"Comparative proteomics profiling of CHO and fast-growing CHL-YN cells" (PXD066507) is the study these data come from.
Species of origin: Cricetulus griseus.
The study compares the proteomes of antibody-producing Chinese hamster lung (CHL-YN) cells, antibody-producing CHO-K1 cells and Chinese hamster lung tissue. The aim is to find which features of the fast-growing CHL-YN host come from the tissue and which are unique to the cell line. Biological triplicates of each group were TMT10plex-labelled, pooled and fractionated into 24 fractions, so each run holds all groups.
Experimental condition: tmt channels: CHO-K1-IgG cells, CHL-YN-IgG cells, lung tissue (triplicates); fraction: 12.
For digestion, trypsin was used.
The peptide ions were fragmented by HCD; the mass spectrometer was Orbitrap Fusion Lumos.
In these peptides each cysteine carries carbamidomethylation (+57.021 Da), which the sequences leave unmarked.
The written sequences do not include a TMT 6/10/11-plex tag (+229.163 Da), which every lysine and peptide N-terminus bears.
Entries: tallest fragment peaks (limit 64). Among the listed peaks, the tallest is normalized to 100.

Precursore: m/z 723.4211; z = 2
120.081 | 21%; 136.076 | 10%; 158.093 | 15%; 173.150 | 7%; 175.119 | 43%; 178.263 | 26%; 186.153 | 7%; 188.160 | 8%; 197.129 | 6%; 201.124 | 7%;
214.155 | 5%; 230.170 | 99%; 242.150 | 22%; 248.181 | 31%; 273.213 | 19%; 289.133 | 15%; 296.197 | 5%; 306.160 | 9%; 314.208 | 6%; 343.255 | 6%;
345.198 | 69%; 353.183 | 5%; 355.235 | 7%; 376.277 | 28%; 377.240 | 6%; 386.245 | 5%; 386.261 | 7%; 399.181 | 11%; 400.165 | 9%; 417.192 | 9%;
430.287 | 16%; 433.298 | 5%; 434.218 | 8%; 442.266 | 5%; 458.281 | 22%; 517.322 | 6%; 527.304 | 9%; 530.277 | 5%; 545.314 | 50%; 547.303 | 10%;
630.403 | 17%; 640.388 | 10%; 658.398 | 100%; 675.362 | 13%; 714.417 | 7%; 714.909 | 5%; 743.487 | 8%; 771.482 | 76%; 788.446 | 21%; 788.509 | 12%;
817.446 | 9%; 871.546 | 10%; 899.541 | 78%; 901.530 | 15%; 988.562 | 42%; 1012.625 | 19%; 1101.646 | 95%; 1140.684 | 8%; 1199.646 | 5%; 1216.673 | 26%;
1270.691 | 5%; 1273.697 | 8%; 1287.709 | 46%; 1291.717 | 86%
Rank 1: DLSLLQIQMR
Confidence: very strong
PTMs: only the fixed ones
Precursor error: +0.1 ppm
Cleavages seen: 9 of 9
Measured neutral mass: 1444.828 Da
Residues whose order the peaks leave open: none
Peaks accounted for:
  158.093 y1-NH3
  175.119 y1
  201.124 internal LS
  214.155 internal LQ-CO
  230.170 cleaved tag
  242.150 internal LQ
  289.133 y2-NH3
  296.197 internal LSL-H2O
  306.160 y2
  314.208 internal LSL
  345.198 b1
  355.235 internal LLQ
  417.192 y3-NH3
  430.287 a2
  434.218 y3
  442.266 internal SLLQ
  458.281 b2
  517.322 a3
  527.304 b3-H2O
  530.277 y4-NH3
  545.314 b3
  547.303 y4
  630.403 a4
  640.388 b4-H2O
  658.398 b4
  675.362 y5
  714.417 p-H2O 2+
  714.909 p-NH3 2+
  743.487 a5
  771.482 b5
  788.446 y6
  871.546 a6
  899.541 b6
  901.530 y7
  988.562 y8
  1012.625 b7
  1101.646 y9
  1140.684 b8